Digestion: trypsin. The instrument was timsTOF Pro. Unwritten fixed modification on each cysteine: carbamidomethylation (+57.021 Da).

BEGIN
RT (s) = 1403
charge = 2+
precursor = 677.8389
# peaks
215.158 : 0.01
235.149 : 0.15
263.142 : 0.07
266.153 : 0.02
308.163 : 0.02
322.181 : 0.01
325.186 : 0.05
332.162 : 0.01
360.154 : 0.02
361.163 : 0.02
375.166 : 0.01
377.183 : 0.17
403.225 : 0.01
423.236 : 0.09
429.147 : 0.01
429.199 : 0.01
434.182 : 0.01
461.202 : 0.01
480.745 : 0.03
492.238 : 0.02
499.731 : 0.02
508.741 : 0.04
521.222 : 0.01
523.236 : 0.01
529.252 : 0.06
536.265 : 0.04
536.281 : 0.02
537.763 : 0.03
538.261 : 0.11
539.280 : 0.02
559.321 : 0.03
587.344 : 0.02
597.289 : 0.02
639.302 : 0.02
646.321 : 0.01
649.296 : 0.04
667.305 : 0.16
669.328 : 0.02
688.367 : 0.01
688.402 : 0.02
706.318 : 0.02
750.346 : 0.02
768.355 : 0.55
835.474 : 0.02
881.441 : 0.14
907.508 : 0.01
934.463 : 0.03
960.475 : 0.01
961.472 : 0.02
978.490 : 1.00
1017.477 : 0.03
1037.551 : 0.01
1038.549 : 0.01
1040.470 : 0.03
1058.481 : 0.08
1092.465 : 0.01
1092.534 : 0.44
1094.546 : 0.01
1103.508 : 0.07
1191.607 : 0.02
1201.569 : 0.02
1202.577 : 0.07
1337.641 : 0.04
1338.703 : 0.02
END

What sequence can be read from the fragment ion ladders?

The 2+ precursor ion, m/z 677.8389, has neutral mass 1353.663 Da.

y series (read from the C-terminus; start 19.018, water plus a proton):
y ion 423.236: +404.218 = a gap that this step does not resolve
y ion 538.261: +115.025 = D
y ion 667.305: +129.044 = E
y ion 768.355: +101.050 = T
y ion 881.441: +113.086 = L/I
y ion 978.490: +97.049 = P
y ion 1092.534: +114.044 = N
y ion 1191.607: +99.073 = V
Last y ion to whole peptide (MH+): 163.06 = Y

b series (read from the N-terminus; start 1.007, a proton):
b2 263.142: +262.135 = a gap that fits V + Y (order open)
b3 377.183: +114.041 = N
b ion 688.367: +311.184 = a gap that this step does not resolve

Sequence with mass gaps: YVNPLTED<gap 404.218>. Any L could be I.

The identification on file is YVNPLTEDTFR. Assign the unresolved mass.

404.218 Da is TFR, whose residues add up to 404.217.
Peptide mass: 1353.656 Da (calculated).

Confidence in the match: 0.99
Assigned peaks: y3 +TFR 423.236, y4 +D 538.261, y5 +E 667.305, y6 +T 768.355, y7 +L 881.441, y8 +P 978.490, y9 +N 1092.534, y10 +V 1191.607, b2 +YV 263.142, b3 +N 377.183, b6 +PLT 688.367, y5-H2O 649.296, y6-H2O 750.346, y8-H2O 960.475, y8-NH3 961.472, y8-H2O^2 480.745, y9-H2O^2 537.763, b3-NH3 360.154, precursor-NH3^2 669.328, int. NPL 325.186